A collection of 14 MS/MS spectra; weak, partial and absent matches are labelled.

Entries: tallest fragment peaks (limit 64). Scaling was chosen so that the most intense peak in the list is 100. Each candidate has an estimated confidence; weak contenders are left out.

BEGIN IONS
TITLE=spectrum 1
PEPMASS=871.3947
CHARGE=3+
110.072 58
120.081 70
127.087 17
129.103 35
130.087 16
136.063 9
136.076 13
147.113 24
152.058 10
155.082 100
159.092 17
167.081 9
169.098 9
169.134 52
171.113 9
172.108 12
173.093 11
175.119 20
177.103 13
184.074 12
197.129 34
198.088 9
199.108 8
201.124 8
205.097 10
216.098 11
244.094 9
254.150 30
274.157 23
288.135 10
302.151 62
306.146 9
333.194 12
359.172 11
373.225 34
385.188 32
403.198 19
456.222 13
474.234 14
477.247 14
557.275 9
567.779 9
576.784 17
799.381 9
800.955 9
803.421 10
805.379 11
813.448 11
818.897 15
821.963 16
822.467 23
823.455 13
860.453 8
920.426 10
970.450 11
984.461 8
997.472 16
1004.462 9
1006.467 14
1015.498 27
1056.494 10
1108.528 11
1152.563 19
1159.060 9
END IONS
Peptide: VPGFTATSDGAVAADHPDRTS[Phospho]GSWK as its M+2 isotope, 0.65 / VPGFTATSDGAVAADHPDRT[Phospho]SGSWK as its M+2 isotope, 0.30
Fragment assignments under the best match: immonium H at 110.07, immonium F at 120.08, y1-H2O at 129.10, y1-NH3 at 130.09, y1 at 147.11, immonium W at 159.09, a2 at 169.13, b2 at 197.13, internal DGA at 244.09, b3 at 254.15, internal GFT-H2O at 288.14, internal PGF at 302.15, internal GFT at 306.15, y2 at 333.19, y3-NH3 at 403.20, internal PGFTA at 474.23, y4 at 477.25, y10-H3PO4²⁺ at 576.78, y7-H3PO4 at 803.42, y16-H3PO4²⁺ at 818.90, y19-H3PO4²⁺ at 970.45, b11 at 1004.46, y9-H3PO4 at 1015.50, y21-H3PO4²⁺ at 1056.49, y10-H3PO4 at 1152.56

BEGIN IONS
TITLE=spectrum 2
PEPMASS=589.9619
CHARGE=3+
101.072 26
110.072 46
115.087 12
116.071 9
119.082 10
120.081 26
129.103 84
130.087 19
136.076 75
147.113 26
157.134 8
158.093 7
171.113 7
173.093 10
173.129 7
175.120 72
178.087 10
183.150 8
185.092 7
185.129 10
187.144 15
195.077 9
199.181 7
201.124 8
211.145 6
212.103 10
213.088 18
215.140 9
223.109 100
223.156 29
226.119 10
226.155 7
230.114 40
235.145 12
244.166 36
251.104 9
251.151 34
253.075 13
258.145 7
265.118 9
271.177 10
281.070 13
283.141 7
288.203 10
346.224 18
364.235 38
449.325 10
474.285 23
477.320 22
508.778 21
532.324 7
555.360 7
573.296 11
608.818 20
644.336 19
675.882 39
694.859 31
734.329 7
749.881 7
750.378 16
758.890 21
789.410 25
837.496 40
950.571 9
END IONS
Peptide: SYQTAAEARPC[Carbamidomethyl]PFLR as its M+1 isotope, 0.99
Calculated monoisotopic mass: 1765.8570 Da
Fragment assignments: immonium Q at 101.07, immonium F at 120.08, immonium Y at 136.08, y1-NH3 at 158.09, y1 at 175.12, a2 at 223.11, b2 at 251.10, y2-NH3 at 271.18, y2 at 288.20, y8²⁺ at 508.78, y4 at 532.32, y9²⁺ at 573.30, y10²⁺ at 608.82, y11²⁺ at 644.34, y12²⁺ at 694.86, y13-H2O²⁺ at 749.88, y13-NH3²⁺ at 750.38, y13²⁺ at 758.89, y6 at 789.41

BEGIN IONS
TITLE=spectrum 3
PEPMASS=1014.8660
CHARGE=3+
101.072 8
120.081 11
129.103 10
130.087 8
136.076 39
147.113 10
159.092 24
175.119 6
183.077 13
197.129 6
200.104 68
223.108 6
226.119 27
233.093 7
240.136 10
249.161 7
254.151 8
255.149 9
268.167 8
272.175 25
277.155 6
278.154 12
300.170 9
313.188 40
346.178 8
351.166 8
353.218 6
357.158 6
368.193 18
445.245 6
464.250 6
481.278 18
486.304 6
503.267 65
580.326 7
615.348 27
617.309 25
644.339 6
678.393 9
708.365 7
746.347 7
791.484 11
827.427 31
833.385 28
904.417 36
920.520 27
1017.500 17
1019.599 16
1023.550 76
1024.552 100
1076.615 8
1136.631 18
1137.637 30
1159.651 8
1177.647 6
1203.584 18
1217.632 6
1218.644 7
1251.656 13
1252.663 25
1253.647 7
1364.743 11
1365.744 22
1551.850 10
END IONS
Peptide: VLGVTHALEVGTLGGYSAIWLASENPQMK as its M+1 isotope, 0.99
Calculated monoisotopic mass: 3040.5692 Da
Fragment assignments: immonium Q at 101.07, y1-H2O at 129.10, y1-NH3 at 130.09, immonium Y at 136.08, y1 at 147.11, immonium W at 159.09, y2 at 278.15, internal PQM at 357.16, y4 at 503.27, b12-H2O²⁺ at 580.33, y5 at 617.31, b7 at 678.39, y6 at 746.35, b8 at 791.48, y7 at 833.39, y8 at 904.42, b9 at 920.52, y9 at 1017.50, b10 at 1019.60, b11 at 1076.62, b12-H2O at 1159.65, b12 at 1177.65, y10 at 1203.58

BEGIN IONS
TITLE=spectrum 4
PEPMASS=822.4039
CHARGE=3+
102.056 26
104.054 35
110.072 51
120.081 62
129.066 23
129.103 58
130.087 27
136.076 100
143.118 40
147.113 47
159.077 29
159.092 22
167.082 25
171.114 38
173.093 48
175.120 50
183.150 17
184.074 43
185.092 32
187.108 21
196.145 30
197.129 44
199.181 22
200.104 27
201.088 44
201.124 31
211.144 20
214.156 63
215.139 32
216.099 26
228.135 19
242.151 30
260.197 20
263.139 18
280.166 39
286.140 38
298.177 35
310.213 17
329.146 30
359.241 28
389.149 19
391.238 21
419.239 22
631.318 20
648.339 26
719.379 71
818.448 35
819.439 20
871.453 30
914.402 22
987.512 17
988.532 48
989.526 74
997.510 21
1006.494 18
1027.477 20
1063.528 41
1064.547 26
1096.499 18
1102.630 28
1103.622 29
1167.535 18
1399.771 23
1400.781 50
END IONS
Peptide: AEYGELHNISALTGGMVAQEMIK as its M+3 isotope, 0.99
Calculated monoisotopic mass: 2461.1981 Da
Fragment assignments: immonium E at 102.06, immonium M at 104.05, immonium H at 110.07, y1-H2O at 129.10, y1-NH3 at 130.09, immonium Y at 136.08, y1 at 147.11, a2 at 173.09, b2 at 201.09, internal TGG at 216.10, y2 at 260.20, internal AQE at 329.15, internal QEM at 389.15, y3 at 391.24, y5-NH3 at 631.32, y5 at 648.34, y6 at 719.38, y7 at 818.45, b8 at 914.40, b9 at 1027.48, y10 at 1063.53, b10-H2O at 1096.50, b11-H2O at 1167.54

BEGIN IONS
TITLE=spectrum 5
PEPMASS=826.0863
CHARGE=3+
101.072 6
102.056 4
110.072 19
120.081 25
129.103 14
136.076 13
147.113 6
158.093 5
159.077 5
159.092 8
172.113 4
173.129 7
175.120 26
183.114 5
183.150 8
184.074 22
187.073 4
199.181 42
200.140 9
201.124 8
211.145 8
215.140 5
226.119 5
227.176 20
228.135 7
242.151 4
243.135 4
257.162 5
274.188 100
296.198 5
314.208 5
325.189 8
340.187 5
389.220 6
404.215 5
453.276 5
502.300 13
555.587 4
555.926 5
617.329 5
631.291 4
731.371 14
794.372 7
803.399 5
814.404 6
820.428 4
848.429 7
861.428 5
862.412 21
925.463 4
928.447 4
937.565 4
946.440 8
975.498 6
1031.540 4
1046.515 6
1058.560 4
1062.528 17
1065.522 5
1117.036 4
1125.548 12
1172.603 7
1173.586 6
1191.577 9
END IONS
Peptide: none found

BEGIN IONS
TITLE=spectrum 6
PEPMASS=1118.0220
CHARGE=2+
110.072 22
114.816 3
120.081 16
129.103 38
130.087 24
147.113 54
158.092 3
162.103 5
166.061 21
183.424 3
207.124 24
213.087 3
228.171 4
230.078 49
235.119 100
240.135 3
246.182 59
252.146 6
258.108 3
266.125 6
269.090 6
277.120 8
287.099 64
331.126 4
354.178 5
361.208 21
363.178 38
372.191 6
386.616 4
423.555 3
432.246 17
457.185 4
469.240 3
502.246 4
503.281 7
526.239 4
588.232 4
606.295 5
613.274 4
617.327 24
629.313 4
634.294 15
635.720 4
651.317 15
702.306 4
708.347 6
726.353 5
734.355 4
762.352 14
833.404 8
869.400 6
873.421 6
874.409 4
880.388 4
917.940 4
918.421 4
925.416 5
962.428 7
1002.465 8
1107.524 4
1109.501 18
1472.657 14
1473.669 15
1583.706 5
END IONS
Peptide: DNGLPHQYSLFETDNAADVK as its M+1 isotope, 0.99
Calculated monoisotopic mass: 2233.0287 Da
Fragment assignments: immonium H at 110.07, immonium F at 120.08, y1-H2O at 129.10, y1-NH3 at 130.09, y1 at 147.11, internal PH-CO at 207.12, y2-H2O at 228.17, b2 at 230.08, internal PH at 235.12, y2 at 246.18, internal AAD at 258.11, internal HQ at 266.13, b3-H2O at 269.09, internal FE at 277.12, b3 at 287.10, internal TDN at 331.13, y3 at 361.21, internal PHQ at 363.18, y4 at 432.25, y5 at 503.28, internal PHQY at 526.24, internal PHQYS at 613.27, y6 at 617.33, b6 at 634.29, internal PHQYSL at 726.35, a7 at 734.36, b7 at 762.35, y8 at 833.40, y15²⁺ at 869.40, y16²⁺ at 917.94, b8 at 925.42, y9 at 962.43, b10-H2O at 1107.52, y10 at 1109.50, y14-NH3 at 1583.71

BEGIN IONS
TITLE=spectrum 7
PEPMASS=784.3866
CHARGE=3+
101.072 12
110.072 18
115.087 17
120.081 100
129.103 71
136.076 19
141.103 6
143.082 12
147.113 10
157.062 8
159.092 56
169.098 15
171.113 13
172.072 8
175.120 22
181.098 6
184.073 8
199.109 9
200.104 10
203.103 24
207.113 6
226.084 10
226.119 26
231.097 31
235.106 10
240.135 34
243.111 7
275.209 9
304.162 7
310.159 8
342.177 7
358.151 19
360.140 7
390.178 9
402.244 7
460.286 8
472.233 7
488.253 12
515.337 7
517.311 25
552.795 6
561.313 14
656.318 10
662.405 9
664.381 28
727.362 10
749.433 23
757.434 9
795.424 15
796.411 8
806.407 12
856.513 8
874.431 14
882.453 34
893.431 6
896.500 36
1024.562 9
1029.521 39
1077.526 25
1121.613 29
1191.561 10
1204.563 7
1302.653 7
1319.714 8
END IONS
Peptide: TEEKPAAFSSSSVFSMFGGGAKK as its M+1 isotope, 0.99
Calculated monoisotopic mass: 2349.1311 Da
Fragment assignments: immonium F at 120.08, y1-H2O at 129.10, y1 at 147.11, internal GGG at 172.07, a2 at 203.10, b2 at 231.10, internal PAA at 240.14, internal GGGA at 243.11, y2 at 275.21, b3 at 360.14, y5 at 460.29, b9-H2O²⁺ at 472.23, y6 at 517.31, b6 at 656.32, y7 at 664.38, b7 at 727.36, y8 at 795.42, b8 at 874.43, y9 at 882.45, y10 at 1029.52, b12-H2O at 1204.56, y13 at 1302.65

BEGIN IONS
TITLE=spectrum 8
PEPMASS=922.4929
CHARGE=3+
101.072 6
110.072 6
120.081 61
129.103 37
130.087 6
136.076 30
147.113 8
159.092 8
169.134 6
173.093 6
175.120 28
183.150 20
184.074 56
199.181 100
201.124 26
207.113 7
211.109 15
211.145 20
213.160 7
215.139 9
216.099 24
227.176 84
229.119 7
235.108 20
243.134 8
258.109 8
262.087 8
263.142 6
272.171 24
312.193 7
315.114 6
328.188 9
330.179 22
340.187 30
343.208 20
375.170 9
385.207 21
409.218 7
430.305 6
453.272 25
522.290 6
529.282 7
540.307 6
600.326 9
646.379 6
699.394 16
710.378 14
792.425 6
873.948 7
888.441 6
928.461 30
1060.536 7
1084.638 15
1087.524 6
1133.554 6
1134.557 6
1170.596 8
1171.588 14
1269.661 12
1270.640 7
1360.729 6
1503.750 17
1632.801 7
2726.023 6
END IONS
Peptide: LLLSFATC[Carbamidomethyl]ILESFVNKNDVAWAPR as its M+1 isotope, 0.99
Calculated monoisotopic mass: 2763.4418 Da
Fragment assignments: immonium F at 120.08, immonium W at 159.09, internal AT at 173.09, y1 at 175.12, a2 at 199.18, internal LS at 201.12, internal SF-CO at 207.11, internal LE-CO at 215.14, b2 at 227.18, internal SF at 235.11, internal LE at 243.13, internal TC[Carbamidomethyl] at 262.09, y2 at 272.17, y3 at 343.21, internal TC[Carbamidomethyl]I at 375.17, y4 at 529.28, y5 at 600.33, y6 at 699.39, y8 at 928.46, y18²⁺ at 1060.54, y19-NH3²⁺ at 1087.52, y10 at 1170.60, y11 at 1269.66, y13 at 1503.75, y14 at 1632.80

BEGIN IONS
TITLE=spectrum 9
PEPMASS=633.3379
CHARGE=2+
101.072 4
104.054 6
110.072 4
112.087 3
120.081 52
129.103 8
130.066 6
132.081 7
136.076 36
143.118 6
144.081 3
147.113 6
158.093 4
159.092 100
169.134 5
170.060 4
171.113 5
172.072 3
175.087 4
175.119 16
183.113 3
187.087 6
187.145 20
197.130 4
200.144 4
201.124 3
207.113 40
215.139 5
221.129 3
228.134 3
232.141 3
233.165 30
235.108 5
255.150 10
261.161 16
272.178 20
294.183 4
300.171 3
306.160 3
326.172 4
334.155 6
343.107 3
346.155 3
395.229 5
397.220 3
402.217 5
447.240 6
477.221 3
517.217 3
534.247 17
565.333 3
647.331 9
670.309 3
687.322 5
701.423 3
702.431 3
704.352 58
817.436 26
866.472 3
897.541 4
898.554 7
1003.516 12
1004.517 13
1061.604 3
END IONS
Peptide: LFWIGLGNMGR as its M+2 isotope, 0.99
Calculated monoisotopic mass: 1262.6594 Da
Fragment assignments: immonium M at 104.05, immonium R-NH3 at 112.09, immonium F at 120.08, internal IG-CO at 143.12, y1-NH3 at 158.09, immonium W at 159.09, internal IG at 171.11, internal GN at 172.07, y1 at 175.12, internal GLG at 228.13, y2 at 232.14, a2 at 233.17, b2 at 261.16, internal WI-CO at 272.18, internal WI at 300.17, internal FW-CO at 306.16, internal FW at 334.16, y3-NH3 at 346.16, b3 at 447.24, y4 at 477.22, y5-NH3 at 517.22, y5 at 534.25, y6 at 647.33, y7-NH3 at 687.32, y7 at 704.35, y8 at 817.44, y9 at 1003.52, y9 isotope at 1004.52

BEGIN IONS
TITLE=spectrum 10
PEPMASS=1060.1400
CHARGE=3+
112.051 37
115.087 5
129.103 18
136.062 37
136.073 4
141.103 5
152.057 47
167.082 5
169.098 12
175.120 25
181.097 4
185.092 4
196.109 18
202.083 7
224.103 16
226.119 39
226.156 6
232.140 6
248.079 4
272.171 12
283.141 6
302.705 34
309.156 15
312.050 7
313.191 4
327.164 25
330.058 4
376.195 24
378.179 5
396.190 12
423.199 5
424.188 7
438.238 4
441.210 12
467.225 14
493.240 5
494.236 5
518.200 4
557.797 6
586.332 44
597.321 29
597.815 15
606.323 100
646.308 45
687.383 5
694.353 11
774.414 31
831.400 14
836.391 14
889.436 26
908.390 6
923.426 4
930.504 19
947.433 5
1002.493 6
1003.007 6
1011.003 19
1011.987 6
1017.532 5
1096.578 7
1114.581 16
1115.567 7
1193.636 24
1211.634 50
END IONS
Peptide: SNT[Phospho]NGSSNGAAPAN[Deamidated]GTPQTSAPPSGVSTPIGSGR as its M+1 isotope, 0.30 / SNT[Phospho]NGSSN[Deamidated]GAAPANGTPQTSAPPSGVSTPIGSGR as its M+1 isotope, 0.30 / SNT[Phospho]N[Deamidated]GSSNGAAPANGTPQTSAPPSGVSTPIGSGR as its M+1 isotope, 0.25 / anything else, 0.15
Fragment assignments under the best match: internal AP-CO at 141.10, internal PS-H2O at 167.08, internal AP at 169.10, y1 at 175.12, internal PS at 185.09, b2 at 202.08, internal PQ at 226.12, y2 at 232.14, y4 at 376.20, internal PPSGV at 438.24, y12²⁺ at 557.80, y6 at 586.33, y13-H2O²⁺ at 597.32, y13-NH3²⁺ at 597.82, y13²⁺ at 606.32, y7 at 687.38, y8 at 774.41, y10 at 930.50, y22-NH3²⁺ at 1011.99, y11 at 1017.53, y12-H2O at 1096.58, y12 at 1114.58, y13-H2O at 1193.64, y13 at 1211.63

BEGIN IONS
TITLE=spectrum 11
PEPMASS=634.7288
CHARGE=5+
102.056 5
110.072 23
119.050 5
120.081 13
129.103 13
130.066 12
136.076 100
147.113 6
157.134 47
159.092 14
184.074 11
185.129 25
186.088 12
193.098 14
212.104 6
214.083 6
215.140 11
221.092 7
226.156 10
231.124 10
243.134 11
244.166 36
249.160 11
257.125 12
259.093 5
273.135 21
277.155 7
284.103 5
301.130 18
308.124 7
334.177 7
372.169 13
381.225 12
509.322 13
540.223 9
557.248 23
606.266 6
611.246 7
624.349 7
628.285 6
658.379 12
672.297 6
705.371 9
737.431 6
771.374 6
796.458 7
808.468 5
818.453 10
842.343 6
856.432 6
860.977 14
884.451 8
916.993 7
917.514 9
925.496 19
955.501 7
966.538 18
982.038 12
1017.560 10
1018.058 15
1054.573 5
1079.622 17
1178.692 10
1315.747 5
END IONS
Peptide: NWANAASSGYLALEEYLHVLGTALDKHPK as its M+1 isotope, 0.99
Calculated monoisotopic mass: 3167.6040 Da
Fragment assignments: immonium E at 102.06, immonium H at 110.07, y1-H2O at 129.10, immonium Y at 136.08, y1 at 147.11, internal LA-CO at 157.13, immonium W at 159.09, internal LA at 185.13, internal AN at 186.09, internal GY-CO at 193.10, internal LE-CO at 215.14, internal GY at 221.09, y2-H2O at 226.16, internal LE at 243.13, y2 at 244.17, internal YL-CO at 249.16, internal ANA at 257.13, internal EE at 259.09, a2 at 273.14, internal YL at 277.16, b2-NH3 at 284.10, b2 at 301.13, internal SGY at 308.12, internal GYL at 334.18, b3 at 372.17, y3 at 381.23, y4 at 509.32, b5-NH3 at 540.22, b5 at 557.25, y5 at 624.35, b6 at 628.29, y12²⁺ at 658.38, y6 at 737.43, y14²⁺ at 796.46, y7 at 808.47, b9-NH3 at 842.34, y15²⁺ at 860.98, y16²⁺ at 925.50, y9 at 966.54, y17²⁺ at 982.04, y18²⁺ at 1017.56, y18²⁺ isotope at 1018.06, y10 at 1079.62, y11 at 1178.69, y12 at 1315.75

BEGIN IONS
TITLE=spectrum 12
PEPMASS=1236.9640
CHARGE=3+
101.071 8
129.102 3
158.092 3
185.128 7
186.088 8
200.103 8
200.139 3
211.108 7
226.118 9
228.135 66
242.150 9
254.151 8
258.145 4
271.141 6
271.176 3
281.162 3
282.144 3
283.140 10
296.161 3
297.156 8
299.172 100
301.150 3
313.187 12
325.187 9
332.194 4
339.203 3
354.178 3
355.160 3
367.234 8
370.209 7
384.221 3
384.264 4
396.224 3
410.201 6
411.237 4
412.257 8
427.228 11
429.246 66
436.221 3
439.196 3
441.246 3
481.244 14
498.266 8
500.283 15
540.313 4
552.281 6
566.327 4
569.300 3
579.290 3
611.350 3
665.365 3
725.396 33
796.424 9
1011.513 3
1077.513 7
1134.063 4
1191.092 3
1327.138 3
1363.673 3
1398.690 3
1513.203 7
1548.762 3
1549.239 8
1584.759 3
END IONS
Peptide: INALQAATEAAC[Carbamidomethyl]LILGVDETIRNEESQAPQAPGQK as its M+2 isotope, 0.85 / INALQAATEAAC[Carbamidomethyl]LILGVDETIRN[Deamidated]EESQAPQAPGQK as its M+1 isotope, 0.05
Calculated monoisotopic mass: 3705.8632 Da
Fragment assignments under the best match: immonium Q at 101.07, y1-H2O at 129.10, internal NA-CO at 158.09, internal AL at 185.13, internal NA at 186.09, internal QA at 200.10, a2 at 200.14, b2-NH3 at 211.11, internal PQ at 226.12, b2 at 228.14, internal LQ at 242.15, y2-NH3 at 258.15, internal QAA at 271.14, a3 at 271.18, b3-H2O at 281.16, b3-NH3 at 282.14, internal PGQ at 283.14, internal QAP at 297.16, b3 at 299.17, internal ALQ at 313.19, y3 at 332.19, internal QAPG at 354.18, internal ALQA at 384.22, y4-H2O at 411.24, b4 at 412.26, internal NALQ at 427.23, y4 at 429.25, y5 at 500.28, b5 at 540.31, internal PQAPGQ at 579.29, b6 at 611.35, b7-NH3 at 665.37, y7 at 725.40, y8 at 796.42, y10 at 1011.51, y20²⁺ at 1077.51, y21²⁺ at 1134.06, y29²⁺ at 1548.76

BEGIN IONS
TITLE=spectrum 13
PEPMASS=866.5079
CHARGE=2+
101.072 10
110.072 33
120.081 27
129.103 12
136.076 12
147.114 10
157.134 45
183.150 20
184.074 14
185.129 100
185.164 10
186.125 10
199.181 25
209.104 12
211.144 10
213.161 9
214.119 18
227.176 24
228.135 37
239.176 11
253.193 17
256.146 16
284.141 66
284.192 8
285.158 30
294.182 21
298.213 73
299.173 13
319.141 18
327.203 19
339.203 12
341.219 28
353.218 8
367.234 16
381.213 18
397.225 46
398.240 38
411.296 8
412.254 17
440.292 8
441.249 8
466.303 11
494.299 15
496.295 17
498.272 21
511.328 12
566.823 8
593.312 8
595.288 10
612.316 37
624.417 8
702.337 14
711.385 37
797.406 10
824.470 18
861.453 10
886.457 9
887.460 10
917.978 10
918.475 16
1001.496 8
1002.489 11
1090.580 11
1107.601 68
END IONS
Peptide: ALIINVPWIVNGFFK as its M+1 isotope, 0.99
Calculated monoisotopic mass: 1729.9919 Da
Fragment assignments: immonium F at 120.08, y1-H2O at 129.10, y1 at 147.11, a2 at 157.13, b2 at 185.13, y2 at 294.18, b3 at 298.21, internal NGF at 319.14, internal INV at 327.20, internal IIN at 341.22, internal PWI at 397.23, b4 at 411.30, y3 at 441.25, internal VPWI at 496.30, y4 at 498.27, y5-NH3 at 595.29, y5 at 612.32, y6 at 711.39, y7 at 824.47, y9-NH3 at 1090.58, y9 at 1107.60

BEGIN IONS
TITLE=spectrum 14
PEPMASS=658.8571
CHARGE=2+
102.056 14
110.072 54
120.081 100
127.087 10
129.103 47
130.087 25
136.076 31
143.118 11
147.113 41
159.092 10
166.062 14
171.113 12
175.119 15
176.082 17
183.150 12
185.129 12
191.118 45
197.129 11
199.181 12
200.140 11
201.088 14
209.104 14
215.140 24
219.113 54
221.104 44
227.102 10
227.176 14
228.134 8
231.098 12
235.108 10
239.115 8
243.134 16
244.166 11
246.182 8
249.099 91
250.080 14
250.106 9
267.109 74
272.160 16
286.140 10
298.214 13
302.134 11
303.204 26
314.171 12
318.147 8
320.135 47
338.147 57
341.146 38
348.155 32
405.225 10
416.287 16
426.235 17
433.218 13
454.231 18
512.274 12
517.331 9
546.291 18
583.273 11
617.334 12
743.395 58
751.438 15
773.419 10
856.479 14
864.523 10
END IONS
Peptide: FAELLPENIE[Methyl]K, 0.85 / anything else, 0.15
Calculated monoisotopic mass: 1315.7024 Da
Fragment assignments: immonium E at 102.06, immonium F at 120.08, y1-H2O at 129.10, y1-NH3 at 130.09, y1 at 147.11, a2 at 191.12, b2 at 219.11, y2-H2O at 272.16, internal AEL at 314.17, internal PEN at 341.15, b3 at 348.16, internal LPEN at 454.23, y6 at 743.40, y7 at 856.48

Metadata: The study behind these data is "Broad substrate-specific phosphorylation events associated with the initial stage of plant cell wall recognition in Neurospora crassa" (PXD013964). The sample material stems from Neurospora crassa. For digestion, trypsin was used. MS used: Q Exactive.